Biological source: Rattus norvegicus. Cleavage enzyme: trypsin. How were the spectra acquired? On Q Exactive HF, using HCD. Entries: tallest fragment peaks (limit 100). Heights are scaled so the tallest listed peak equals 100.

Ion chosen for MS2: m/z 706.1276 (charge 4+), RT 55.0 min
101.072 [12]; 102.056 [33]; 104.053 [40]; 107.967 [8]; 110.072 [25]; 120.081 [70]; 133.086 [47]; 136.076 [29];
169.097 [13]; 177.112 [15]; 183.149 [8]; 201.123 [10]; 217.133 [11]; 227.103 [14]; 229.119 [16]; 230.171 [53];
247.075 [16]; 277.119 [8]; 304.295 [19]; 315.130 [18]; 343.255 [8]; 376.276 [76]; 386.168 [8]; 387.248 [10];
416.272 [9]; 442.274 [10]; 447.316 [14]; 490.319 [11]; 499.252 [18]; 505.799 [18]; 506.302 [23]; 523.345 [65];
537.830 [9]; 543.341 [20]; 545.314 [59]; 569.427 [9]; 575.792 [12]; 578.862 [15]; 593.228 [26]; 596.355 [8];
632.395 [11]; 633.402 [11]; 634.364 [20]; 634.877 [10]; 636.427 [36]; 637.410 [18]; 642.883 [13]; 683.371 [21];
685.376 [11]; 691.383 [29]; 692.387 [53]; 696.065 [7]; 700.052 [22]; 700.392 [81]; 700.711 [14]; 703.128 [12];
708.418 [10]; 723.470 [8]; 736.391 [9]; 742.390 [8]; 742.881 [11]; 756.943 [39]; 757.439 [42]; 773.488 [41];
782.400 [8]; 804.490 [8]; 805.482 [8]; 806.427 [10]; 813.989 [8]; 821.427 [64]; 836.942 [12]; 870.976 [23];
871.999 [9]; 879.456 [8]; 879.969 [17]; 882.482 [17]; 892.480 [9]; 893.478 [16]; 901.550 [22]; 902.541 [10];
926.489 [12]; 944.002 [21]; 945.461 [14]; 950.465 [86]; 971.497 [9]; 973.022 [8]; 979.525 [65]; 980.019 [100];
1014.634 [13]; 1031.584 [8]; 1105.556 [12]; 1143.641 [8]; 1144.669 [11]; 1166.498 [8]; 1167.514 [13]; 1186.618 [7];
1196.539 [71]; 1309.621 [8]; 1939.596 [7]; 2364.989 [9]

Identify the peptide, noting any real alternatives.
(tmt)-SVEFEEMDILDQAALQHLFK(tmt)
ID confidence: 99%
Alternatives: none

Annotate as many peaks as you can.
y1 at 376.276, y2 at 523.345, y3 at 636.427, y4 at 773.488, y4²⁺ at 387.248, y5 at 901.550, y6 at 1014.634, y7²⁺ at 543.341, y8²⁺ at 578.862, y9²⁺ at 642.883, y11²⁺ at 756.943, b2 at 416.272, b3 at 545.314, b4 at 692.387, b5 at 821.427, b6 at 950.465, b8 at 1196.539, b9 at 1309.621, int. VE-CO at 201.123, int. VE at 229.119, int. MD at 247.075, int. EF at 277.119, int. DQA at 315.130, int. DQAA at 386.168, imm(Q) at 101.072, imm(E) at 102.056, imm(M) at 104.053, imm(H) at 110.072, imm(F) at 120.081, whole tag at 230.171, y11²⁺ isotope at 757.439

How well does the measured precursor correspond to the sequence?
The deviation from the calculated m/z of 706.1266 is +1.4 ppm.

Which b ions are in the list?
b2, b3, b4, b5, b6, b8 and b9.